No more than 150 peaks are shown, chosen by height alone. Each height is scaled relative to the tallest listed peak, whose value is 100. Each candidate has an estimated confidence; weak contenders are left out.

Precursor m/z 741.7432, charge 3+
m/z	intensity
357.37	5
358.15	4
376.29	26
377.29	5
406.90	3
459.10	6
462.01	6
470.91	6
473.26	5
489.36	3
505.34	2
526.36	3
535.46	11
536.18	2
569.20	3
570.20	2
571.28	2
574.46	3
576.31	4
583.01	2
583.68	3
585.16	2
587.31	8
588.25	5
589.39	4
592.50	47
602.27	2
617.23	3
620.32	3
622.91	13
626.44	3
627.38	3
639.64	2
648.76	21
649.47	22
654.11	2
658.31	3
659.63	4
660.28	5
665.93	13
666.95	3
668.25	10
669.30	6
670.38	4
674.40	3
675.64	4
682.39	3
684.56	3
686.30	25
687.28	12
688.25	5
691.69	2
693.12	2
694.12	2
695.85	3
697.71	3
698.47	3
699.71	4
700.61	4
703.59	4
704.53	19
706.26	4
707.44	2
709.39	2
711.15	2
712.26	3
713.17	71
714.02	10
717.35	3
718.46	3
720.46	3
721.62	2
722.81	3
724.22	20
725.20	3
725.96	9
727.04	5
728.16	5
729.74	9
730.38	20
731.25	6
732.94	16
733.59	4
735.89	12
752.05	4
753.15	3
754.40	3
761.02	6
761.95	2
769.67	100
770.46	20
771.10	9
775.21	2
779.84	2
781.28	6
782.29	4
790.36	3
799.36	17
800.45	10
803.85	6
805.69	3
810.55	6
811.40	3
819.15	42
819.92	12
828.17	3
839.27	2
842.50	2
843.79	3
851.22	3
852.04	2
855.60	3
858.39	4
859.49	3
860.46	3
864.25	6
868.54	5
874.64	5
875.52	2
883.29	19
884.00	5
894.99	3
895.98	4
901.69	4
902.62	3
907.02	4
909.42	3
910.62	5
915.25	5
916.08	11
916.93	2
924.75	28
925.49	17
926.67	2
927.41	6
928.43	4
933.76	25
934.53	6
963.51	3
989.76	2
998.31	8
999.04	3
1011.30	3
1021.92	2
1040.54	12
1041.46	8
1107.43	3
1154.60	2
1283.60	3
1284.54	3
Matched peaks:
376.29,y(1)
377.29,y(1) isotope
459.10,b(4)
489.36,y(2)
535.46,y(7)++
587.31,b(5)
592.50,y(8)++
622.91,y(14)+++
648.76,y(9)++
665.93,y(15)+++
668.25,b(6)-H2O
686.30,b(6)
687.28,b(6) isotope
713.17,y(10)++
735.89,precursor-H2O+++
769.67,y(11)++
799.36,b(7)
800.45,b(7) isotope
819.15,y(12)++
883.29,y(13)++
924.75,b(16)++ or y(14)-H2O++
927.41,b(8)
928.43,b(8) isotope
933.76,y(14)++
1040.54,b(9)
1041.46,b(9) isotope
1154.60,b(10)
1283.60,b(11)
1284.54,b(11) isotope
Candidates, best first:
1. DLETQVIQLNEQVHSLK[TMT6plex]	0.99
Modified residues: a TMT 6/10/11-plex tag on K17
Theoretical neutral mass: 2222.2110 Da
Mass error: -1.4 ppm
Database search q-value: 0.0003
From protein: Microtubule-associated protein RP/EB family member 2 (MAPRE2, Q15555)
Location: 239-255

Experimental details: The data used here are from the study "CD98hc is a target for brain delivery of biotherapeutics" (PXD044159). The sample comes from Homo sapiens. Protease: trypsin. Spectra were recorded on Orbitrap Fusion using CID fragmentation. Fragment tolerance: 0.5 m/z.